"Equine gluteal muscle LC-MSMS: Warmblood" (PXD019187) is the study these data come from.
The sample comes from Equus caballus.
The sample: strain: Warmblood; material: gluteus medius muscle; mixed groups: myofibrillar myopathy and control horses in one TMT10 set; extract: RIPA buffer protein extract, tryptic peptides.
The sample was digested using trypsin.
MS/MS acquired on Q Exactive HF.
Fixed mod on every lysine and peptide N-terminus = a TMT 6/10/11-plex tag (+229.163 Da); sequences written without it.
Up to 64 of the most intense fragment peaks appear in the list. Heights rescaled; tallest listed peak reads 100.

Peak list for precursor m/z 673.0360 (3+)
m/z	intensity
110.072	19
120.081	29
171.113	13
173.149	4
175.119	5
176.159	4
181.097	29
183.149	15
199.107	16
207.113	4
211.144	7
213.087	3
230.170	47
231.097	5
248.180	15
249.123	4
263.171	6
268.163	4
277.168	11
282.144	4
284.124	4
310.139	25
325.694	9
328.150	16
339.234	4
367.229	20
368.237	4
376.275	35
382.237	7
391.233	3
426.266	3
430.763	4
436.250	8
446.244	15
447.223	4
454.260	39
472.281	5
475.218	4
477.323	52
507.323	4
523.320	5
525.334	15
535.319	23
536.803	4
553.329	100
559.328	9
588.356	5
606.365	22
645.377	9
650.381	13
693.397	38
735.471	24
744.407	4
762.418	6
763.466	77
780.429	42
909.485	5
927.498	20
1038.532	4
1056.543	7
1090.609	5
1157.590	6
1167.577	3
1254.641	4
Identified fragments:
376.275  y1
477.323  y2
606.365  y3
693.397  y4
780.429  y5
927.498  y6
1056.543  y7
1157.590  y8
1254.641  y9
367.229  b1
454.260  b2
553.329  b3
277.168  b3^2
650.381  b4
325.694  b4^2
763.466  b5
382.237  b5^2
430.763  b6^2
1090.609  b8
588.356  y3-18
762.418  y5-18
909.485  y6-18
1038.532  y7-18
436.250  b2-18
535.319  b3-18
268.163  b3-18^2
472.281  b7-18^2
536.803  b8-18^2
339.234  a1
426.266  a2
525.334  a3
735.471  a5
171.113  internal PT-28
181.097  internal PT-18
183.149  internal PL-28
199.107  internal PT
211.144  internal PL
213.087  internal TE-18
231.097  internal TE
310.139  internal PTE-18
328.150  internal PTE
475.218  internal PTEF
110.072  H immonium
120.081  F immonium
230.170  whole tag
Putative IDs:
  HSVPLPTEFSSETK, probability 99%
Formula: C85[13C]8H147N19[15N]2O28 | Monoisotopic mass: 2016.0934 Da | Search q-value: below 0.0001 | Measured neutral mass: 2016.086 Da